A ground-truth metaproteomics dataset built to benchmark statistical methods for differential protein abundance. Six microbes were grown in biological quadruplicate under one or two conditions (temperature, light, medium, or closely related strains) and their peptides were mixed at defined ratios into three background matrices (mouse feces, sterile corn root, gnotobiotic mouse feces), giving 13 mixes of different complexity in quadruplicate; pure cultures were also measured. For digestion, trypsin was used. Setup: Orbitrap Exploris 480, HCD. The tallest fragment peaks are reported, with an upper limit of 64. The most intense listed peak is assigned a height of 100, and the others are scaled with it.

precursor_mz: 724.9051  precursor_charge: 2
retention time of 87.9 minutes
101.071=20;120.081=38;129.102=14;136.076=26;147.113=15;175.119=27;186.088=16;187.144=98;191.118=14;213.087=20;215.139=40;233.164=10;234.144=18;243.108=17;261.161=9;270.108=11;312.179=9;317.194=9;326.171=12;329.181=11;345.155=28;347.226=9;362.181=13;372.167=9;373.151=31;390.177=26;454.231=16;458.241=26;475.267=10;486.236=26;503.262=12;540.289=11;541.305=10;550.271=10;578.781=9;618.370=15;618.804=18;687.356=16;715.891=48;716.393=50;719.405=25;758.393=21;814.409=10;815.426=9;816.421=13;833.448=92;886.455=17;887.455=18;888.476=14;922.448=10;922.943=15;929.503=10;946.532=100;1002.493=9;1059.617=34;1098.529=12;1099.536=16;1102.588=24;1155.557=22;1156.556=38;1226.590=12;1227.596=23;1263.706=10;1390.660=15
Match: QGGFIINTTSIAAR
Confidence in the match: fairly confident
Intensity explained: 48% | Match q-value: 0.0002 | Residues whose order the peaks leave open: Q1-G2, T8-I11
What each peak is: 101.07 a1+; 120.08 F immonium; 175.12 y1+; 186.09 b2+; 233.16 internal-FI-CO; 243.11 b3+; 261.16 internal-FI; 317.19 y3+; 362.18 a4+; 372.17 b4-H2O+; 373.15 b4-NH3+; 390.18 b4+; 475.27 a5+; 486.24 b5-NH3+; 503.26 b5+; 715.89 parent-H2O++; 716.39 parent-H2O++ M+1; 719.41 y7+; 814.41 b8-NH3+; 816.42 y8-NH3+; 833.45 y8+; 929.50 y9-NH3+; 946.53 y9+; 1002.49 b10-NH3+; 1059.62 y10+; 1263.71 y12+
Probably co-isolated: TLNPDLQYAGPDGAAFEVHR, charge 3, m/z 724.35; its peaks: 215.14 b2+; 312.18 y2+; 329.18 b3+; 540.29 y4+; 687.36 y5+; 758.39 y6+; 886.46 y8+; 1098.53 y10+; 1155.56 y11+; 1226.59 y12+